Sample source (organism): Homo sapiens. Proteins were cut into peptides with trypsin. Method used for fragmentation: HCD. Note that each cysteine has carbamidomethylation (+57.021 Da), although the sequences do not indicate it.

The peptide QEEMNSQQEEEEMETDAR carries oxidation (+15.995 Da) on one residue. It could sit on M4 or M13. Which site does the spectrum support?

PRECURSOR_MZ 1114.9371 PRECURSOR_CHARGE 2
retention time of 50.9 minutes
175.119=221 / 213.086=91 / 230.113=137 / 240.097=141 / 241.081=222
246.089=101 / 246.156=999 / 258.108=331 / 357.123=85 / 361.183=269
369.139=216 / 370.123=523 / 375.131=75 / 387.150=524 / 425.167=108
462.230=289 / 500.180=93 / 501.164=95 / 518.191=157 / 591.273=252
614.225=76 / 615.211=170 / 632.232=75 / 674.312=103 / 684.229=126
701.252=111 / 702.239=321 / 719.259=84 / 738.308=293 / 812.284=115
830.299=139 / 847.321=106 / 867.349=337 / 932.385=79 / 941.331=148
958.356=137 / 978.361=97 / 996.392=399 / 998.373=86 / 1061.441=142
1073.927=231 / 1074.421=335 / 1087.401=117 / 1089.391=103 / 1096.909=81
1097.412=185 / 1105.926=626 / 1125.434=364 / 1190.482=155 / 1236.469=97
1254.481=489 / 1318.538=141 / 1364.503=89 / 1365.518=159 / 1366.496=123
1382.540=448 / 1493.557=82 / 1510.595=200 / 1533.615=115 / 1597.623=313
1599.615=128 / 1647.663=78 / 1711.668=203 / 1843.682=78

The site is M13, and the peptide is written QEEMNSQQEEEEM(ox)ETDAR. Evidence: y8 at 996.392, y10 at 1254.481 and y11 at 1382.540. Fits M13. Does not fit M4.

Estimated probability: 0.99
Assignments:
175.119  y1
230.113  a2
240.097  b2-H2O
241.081  b2-NH3
246.089  int. MN
246.156  y2
258.108  b2
357.123  int. EMN-H2O
361.183  y3
369.139  b3-H2O
370.123  b3-NH3
375.131  int. EMN
387.150  b3
462.230  y4
500.180  b4-H2O
501.164  b4-NH3
518.191  b4
591.273  y5
614.225  b5-H2O
615.211  b5-NH3
632.232  b5
674.312  y6-CH4SO
701.252  b6-H2O
702.239  b6-NH3
719.259  b6
738.308  y6
830.299  b7-NH3
847.321  b7
867.349  y7
958.356  b8-NH3
996.392  y8
1061.441  y9-CH4SO
1087.401  b9-NH3
1105.926  p-H2O^2+
1125.434  y9
1190.482  y10-CH4SO
1236.469  y10-H2O
1254.481  y10
1318.538  y11-CH4SO
1365.518  y11-NH3
1382.540  y11
1493.557  y12-NH3
1510.595  y12
1597.623  y13
1647.663  y14-CH4SO
1711.668  y14